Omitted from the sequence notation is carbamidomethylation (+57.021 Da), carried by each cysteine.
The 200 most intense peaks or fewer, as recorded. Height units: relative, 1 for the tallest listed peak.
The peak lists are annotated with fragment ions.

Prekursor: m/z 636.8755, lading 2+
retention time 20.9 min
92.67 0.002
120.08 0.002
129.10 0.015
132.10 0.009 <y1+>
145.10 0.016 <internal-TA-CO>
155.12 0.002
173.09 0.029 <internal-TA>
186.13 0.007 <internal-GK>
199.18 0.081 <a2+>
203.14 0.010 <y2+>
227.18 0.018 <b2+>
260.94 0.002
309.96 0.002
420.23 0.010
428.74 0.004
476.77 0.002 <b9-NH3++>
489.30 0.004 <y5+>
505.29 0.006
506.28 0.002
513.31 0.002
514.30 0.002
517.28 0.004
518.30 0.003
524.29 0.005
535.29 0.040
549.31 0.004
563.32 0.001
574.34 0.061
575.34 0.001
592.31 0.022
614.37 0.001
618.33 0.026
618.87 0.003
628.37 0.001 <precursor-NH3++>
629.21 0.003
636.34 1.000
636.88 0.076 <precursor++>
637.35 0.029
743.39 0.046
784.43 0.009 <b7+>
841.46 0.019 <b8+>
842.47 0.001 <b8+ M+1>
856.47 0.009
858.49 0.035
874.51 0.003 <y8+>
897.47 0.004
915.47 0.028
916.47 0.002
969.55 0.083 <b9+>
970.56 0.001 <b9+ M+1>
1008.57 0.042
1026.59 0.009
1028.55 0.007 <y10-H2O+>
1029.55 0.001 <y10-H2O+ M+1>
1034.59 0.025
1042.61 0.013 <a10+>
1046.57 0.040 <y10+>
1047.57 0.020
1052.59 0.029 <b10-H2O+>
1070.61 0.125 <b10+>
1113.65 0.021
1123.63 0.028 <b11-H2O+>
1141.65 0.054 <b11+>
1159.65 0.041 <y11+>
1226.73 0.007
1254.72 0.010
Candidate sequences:
* IIGDRQTGKTAI: high
Modifications: none
Calculated monoisotopic mass: 1271.7197 Da
Precursor error: +13.1 ppm
Cleavages seen: 8 of 11
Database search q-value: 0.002
Source protein: ATP synthase subunit alpha (atp1, J7MPY1)
Position in protein: 169-180
Peptide ends: one end was not made by the enzyme

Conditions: Species of origin: Malus domestica. The sample: extract: in-gel chymotrypsin digest. Digestion enzyme: chymotrypsin. Acquisition was done on Q Exactive.